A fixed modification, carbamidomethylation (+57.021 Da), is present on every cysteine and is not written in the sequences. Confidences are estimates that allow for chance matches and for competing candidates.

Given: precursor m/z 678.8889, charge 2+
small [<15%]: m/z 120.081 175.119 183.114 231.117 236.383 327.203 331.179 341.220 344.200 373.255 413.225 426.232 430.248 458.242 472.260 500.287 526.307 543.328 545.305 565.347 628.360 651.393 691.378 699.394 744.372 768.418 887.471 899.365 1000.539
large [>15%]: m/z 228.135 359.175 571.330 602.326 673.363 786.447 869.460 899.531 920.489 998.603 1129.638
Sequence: AGVMVLIAGGDVVR
Confidence in the match: confident
Modified residues: none
Theoretical neutral mass: 1355.7595 Da
Mass error: +2.8 ppm
Explained intensity: 78%
Precursor neutral mass: 1355.763 Da
Stretches of unproven order: A1-V3, G10-D11
Marked peaks:
mz,ion
899.531,y9
673.363,y7
786.447,y8
602.326,y6
998.603,y10
1129.638,y11
228.135,b3
359.175,b4
571.330,b6
458.242,b5
373.255,y3
430.248,a5
231.117,VM internal
545.305,y5
344.200,MVL internal
175.119,y1
331.179,a4
Likely interfering peptide: RQPFVASTLLGATTMAQLK (3+), giving b5 628.360, y6 691.378, b6 699.394, b8 887.471, y9 920.489

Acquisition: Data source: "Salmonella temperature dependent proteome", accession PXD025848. The sample was prepared from Salmonella enterica subsp. enterica serovar Typhimurium str. 14028S. The peptides result from digestion with trypsin. The instrument in this experiment was Q Exactive.